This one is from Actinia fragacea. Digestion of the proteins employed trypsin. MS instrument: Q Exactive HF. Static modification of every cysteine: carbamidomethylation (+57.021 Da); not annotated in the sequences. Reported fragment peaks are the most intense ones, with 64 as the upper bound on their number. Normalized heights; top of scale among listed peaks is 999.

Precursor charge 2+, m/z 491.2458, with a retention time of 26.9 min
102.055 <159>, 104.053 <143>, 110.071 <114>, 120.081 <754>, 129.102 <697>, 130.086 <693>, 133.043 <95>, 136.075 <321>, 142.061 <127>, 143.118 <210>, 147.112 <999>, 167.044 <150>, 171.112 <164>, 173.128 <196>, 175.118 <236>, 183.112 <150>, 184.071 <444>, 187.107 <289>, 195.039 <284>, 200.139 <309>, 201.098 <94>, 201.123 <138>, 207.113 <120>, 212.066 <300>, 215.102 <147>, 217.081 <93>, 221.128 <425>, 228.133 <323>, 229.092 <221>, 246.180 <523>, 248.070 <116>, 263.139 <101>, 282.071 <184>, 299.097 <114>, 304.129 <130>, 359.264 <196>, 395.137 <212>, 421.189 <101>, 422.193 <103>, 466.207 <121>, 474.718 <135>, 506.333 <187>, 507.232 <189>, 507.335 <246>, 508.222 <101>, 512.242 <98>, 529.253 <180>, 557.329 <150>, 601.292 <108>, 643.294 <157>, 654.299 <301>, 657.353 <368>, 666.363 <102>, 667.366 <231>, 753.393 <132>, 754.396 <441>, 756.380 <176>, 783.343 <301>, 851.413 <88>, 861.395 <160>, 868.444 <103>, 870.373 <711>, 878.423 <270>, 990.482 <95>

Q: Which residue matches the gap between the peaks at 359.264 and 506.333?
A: The peaks are 147.069 apart, matching phenylalanine (F) with residue mass 147.068.

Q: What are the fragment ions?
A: 147.112 [y1+]; 246.180 [y2+]; 359.264 [y3+]; 506.333 [y4+]; 666.363 [y5+]; 753.393 [y6+]; 229.092 [b2+]; 129.102 [y1-H2O+]; 130.086 [y1-NH3+]; 212.066 [b2-NH3+]; 299.097 [b3-NH3+]; 201.098 [a2+]; 395.137 [int. SCF]; 421.189 [int. CFL]; 508.222 [int. SCFL]; 120.081 [immonium F]; 133.043 [immonium C(cam)]

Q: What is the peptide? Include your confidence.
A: NNSCFLVK
Match probability: 99%

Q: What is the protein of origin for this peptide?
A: Large ribosomal subunit protein eL28 (LOC116294972, A0A6P8HSX0, Actinia tenebrosa), residues 12 to 19.